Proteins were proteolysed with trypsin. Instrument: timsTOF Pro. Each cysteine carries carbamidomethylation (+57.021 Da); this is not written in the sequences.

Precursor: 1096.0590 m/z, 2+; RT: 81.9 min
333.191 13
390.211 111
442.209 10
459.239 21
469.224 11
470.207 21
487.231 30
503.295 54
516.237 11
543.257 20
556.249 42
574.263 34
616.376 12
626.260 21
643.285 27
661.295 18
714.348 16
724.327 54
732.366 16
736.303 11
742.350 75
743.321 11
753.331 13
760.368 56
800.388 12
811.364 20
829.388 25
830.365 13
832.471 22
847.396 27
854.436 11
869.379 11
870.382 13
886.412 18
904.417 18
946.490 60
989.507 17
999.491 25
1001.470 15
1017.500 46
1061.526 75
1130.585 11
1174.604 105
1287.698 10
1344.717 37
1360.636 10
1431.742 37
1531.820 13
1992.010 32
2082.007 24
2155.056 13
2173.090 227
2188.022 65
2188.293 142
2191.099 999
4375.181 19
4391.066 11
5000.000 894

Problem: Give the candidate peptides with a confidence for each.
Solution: QATWSSVSGILDDGGTIIGSAR
Assignment confidence: 0.99

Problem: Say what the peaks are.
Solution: 333.191 (y(3)+), 390.211 (y(4)+), 503.295 (y(5)+), 616.376 (y(6)+), 946.490 (y(10)+), 1061.526 (y(11)+), 1174.604 (y(12)+), 1287.698 (y(13)+), 1344.717 (y(14)+), 1431.742 (y(15)+), 1992.010 (y(20)+), 487.231 (b(4)+), 574.263 (b(5)+), 661.295 (b(6)+), 760.368 (b(7)+), 847.396 (b(8)+), 904.417 (b(9)+), 1017.500 (b(10)+), 1130.585 (b(11)+), 1360.636 (b(13)+), 469.224 (b(4)-H2O+), 470.207 (b(4)-NH3+), 556.249 (b(5)-H2O+), 643.285 (b(6)-H2O+), 742.350 (b(7)-H2O+), 829.388 (b(8)-H2O+), 830.365 (b(8)-NH3+), 886.412 (b(9)-H2O+), 999.491 (b(10)-H2O+), 459.239 (a(4)+), 732.366 (a(7)+), 989.507 (a(10)+), 2191.099 (prec+)

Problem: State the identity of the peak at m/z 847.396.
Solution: m/z 847.396 is labelled b(8)+, which refers to the first 8 residues (QATWSSVS), charge 1+.

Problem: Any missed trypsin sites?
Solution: Zero missed sites.

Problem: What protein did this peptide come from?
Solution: ATP-dependent 6-phosphofructokinase (XAT740_LOCUS8482, A0A814ACL4, Adineta ricciae), residues 137 to 158 (shared; other genes: 2).